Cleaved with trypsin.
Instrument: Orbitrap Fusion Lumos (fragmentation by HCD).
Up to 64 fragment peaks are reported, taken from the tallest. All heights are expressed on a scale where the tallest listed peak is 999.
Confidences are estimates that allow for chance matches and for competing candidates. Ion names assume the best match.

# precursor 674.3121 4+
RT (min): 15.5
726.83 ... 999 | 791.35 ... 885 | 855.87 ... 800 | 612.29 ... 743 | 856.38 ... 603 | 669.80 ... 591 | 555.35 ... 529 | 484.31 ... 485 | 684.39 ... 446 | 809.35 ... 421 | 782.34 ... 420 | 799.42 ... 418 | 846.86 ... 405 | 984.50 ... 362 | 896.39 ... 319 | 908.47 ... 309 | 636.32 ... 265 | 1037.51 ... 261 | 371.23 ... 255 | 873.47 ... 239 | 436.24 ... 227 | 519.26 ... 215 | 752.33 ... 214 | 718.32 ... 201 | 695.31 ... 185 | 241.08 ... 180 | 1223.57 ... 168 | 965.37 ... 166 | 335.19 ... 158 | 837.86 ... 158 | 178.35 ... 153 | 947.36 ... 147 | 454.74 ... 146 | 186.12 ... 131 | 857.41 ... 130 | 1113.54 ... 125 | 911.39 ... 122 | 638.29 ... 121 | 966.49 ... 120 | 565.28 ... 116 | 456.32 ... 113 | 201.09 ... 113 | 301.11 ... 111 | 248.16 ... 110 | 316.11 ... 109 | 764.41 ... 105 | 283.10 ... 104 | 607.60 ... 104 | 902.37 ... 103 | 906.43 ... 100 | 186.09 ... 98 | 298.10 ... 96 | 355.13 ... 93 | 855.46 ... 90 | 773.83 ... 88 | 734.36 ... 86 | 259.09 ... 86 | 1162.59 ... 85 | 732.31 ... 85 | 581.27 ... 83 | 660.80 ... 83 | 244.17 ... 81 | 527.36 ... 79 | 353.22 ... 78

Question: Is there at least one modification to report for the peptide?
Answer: No, none to report.

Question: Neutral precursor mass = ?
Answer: Neutral mass = 4 × (m/z − 1.00728) = 2693.219 Da.

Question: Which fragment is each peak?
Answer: 248.16 y2 +TK, 335.19 y3 +S, 436.24 y4 +T, 565.28 y5 +E, 636.32 y6 +A, 764.41 y7 +K, 908.47 y9 +GS, 454.74 y9 2+, 1037.51 y10 +E, 519.26 y10 2+, 1223.57 y12 +GE, 612.29 y12 2+, 669.80 y13 2+ +D, 726.83 y14 2+ +N, 791.35 y15 2+ +E, 855.87 y16 2+ +E, 371.23 b3 +KLE, 484.31 b4 +I, 555.35 b5 +A, 684.39 b6 +E, 799.42 b7 +D, 984.50 b9 +GQ, 1113.54 b10 +E, 660.80 y13-H2O 2+, 718.32 y14-NH3 2+, 782.34 y15-H2O 2+, 846.86 y16-H2O 2+, 911.39 y17-NH3 2+, 353.22 b3-H2O, 966.49 b9-H2O, 456.32 a4, 527.36 a5, 186.09 int GQ, 201.09 int AE, 241.08 int EE-H2O, 259.09 int EE, 298.10 int AED-H2O, 301.11 int DGQ, 316.11 int AED

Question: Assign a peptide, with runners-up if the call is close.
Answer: KLEIAEDGQEENDGEEGSKAETSTK
Confidence: very high
Also possible: none in contention
Looks chimeric with: SGGGGGYSGGGGGGYSGGGGGGYER (3+, m/z 675.28): 581.27 y5, 638.29 y6, 695.31 y7, 752.33 y8, 809.35 y9, 896.39 y10, 965.37 b14